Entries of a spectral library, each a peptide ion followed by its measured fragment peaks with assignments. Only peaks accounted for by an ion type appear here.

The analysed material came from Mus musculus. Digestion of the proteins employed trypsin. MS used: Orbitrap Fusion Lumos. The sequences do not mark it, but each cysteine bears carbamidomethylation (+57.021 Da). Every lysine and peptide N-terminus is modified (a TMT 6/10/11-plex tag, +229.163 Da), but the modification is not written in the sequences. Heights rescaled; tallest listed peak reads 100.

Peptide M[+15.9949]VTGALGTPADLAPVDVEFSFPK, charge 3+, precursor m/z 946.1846
230.171 : 44 = cleaved tag
284.125 : 48 = int(PAD)
312.156 : 52 = int(PVD)
376.276 : 21 = y1
383.192 : 6 = int(APVD)
397.208 : 7 = int(PADL)
411.225 : 8 = int(PVDV)
412.277 : 5 = b2-CH4SO
468.246 : 5 = int(PADLA)
473.329 : 100 = y2
513.325 : 8 = b3-CH4SO
570.346 : 6 = b4-CH4SO
577.323 : 8 = b3
620.399 : 15 = y3
634.343 : 6 = b4
641.383 : 14 = b5-CH4SO
705.381 : 24 = b5
707.430 : 14 = y4
754.467 : 19 = b6-CH4SO
811.487 : 26 = b7-CH4SO
818.466 : 18 = b6
854.498 : 9 = y5
875.486 : 13 = b7
912.535 : 16 = b8-CH4SO
976.534 : 24 = b8
983.541 : 11 = y6
1195.650 : 12 = b11-CH4SO
Confidence in the match: 0.99

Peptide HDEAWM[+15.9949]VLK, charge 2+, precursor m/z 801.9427
159.092 : 4 = immonium W
230.171 : 100 = cleaved tag
339.235 : 11 = a1
367.230 : 15 = b1
376.277 : 32 = y1
482.257 : 35 = b2
489.361 : 22 = y2
570.419 : 3 = y3-H2O
583.305 : 9 = a3
588.429 : 13 = y3
611.300 : 28 = b3
654.342 : 8 = a4
671.467 : 19 = y4-CH4SO
682.337 : 27 = b4
769.942 : 34 = precursor-CH4SO²⁺
840.421 : 25 = a5
857.545 : 10 = y5-CH4SO
868.416 : 16 = b5
928.583 : 8 = y6-CH4SO
951.453 : 18 = b6-CH4SO
1015.451 : 2 = b6
1050.522 : 8 = b7-CH4SO
1057.625 : 7 = y7-CH4SO
1163.604 : 4 = b8-CH4SO
1172.651 : 8 = y8-CH4SO
Confidence in the match: 0.99

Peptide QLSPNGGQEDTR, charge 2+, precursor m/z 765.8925
158.092 : 8 = y1-NH3
175.119 : 17 = y1
230.170 : 61 = cleaved tag
259.140 : 8 = y2-NH3
276.167 : 100 = y2
330.235 : 24 = a1
358.229 : 66 = b1
391.194 : 7 = y3
443.319 : 5 = a2
471.313 : 20 = b2
558.345 : 31 = b3
762.339 : 6 = y7
883.485 : 10 = b7
973.433 : 15 = y9
1060.465 : 13 = y10
1173.553 : 10 = y11
1255.603 : 7 = b10
Confidence in the match: 0.99

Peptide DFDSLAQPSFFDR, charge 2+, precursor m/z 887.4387
120.081 : 43 = immonium F
157.098 : 6 = int(PS-CO)
158.093 : 15 = y1-NH3
167.082 : 11 = int(PS-H2O)
175.119 : 100 = y1
185.093 : 15 = int(PS)
200.103 : 7 = int(AQ)
201.124 : 6 = int(SL)
207.113 : 8 = int(SF-CO)
230.171 : 51 = cleaved tag
235.108 : 10 = int(SF)
263.103 : 9 = int(FD)
273.120 : 13 = y2-NH3
290.147 : 6 = y2
314.151 : 20 = int(PSF-H2O)
332.161 : 15 = int(PSF)
345.198 : 62 = b1
350.136 : 6 = int(FDS)
420.189 : 14 = y3-NH3
437.215 : 7 = y3
464.272 : 14 = a2
492.267 : 12 = b2
567.258 : 6 = y4-NH3
584.284 : 7 = y4
594.258 : 13 = int(PSFFD)
607.294 : 82 = b3
666.332 : 10 = a4
676.316 : 16 = b4-H2O
694.326 : 64 = b4
751.343 : 18 = y6-NH3
768.370 : 29 = y6
779.416 : 26 = a5
789.400 : 14 = b5-H2O
807.411 : 51 = b5
850.453 : 6 = a6
878.447 : 44 = b6
967.466 : 13 = y8
978.512 : 8 = a7
1006.507 : 27 = b7
1080.549 : 7 = y9
1149.572 : 6 = y10-H2O
1167.581 : 45 = y10
1282.608 : 6 = y11
1429.678 : 16 = y12
Confidence in the match: 0.99